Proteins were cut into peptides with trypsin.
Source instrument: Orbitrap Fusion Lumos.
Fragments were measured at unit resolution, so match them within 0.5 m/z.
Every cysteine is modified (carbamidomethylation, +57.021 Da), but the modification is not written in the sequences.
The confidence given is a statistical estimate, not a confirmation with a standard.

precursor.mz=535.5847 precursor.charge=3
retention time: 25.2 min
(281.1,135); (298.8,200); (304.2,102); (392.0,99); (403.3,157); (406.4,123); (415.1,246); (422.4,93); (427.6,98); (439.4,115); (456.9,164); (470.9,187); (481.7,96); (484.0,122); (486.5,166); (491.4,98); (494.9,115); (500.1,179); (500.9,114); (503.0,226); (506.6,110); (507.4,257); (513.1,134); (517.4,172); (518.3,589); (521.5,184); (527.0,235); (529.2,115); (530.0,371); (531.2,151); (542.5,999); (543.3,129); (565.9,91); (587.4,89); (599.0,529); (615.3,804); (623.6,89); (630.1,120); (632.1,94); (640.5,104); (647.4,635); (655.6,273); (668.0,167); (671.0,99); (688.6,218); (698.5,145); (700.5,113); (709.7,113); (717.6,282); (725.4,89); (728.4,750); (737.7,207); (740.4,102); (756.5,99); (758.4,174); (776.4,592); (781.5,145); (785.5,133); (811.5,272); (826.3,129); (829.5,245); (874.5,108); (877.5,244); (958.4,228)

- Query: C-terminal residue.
  Arginine, i.e. R.

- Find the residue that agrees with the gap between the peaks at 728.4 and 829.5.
  The gap equals 101.1 and corresponds to threonine (T), which has a residue mass of 101.0.

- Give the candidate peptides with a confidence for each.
  IRDDDLTEEDVER
Assignment confidence: secure

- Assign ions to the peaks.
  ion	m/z
b5	615.3
b6	728.4
y5	647.4
y6	776.4
y4	518.3
precursor-H2O+++	530.0
b7-H2O	811.5
b7++	415.1
b7	829.5
y7	877.5
b8	958.4
y3	403.3
y7++	439.4
y2	304.2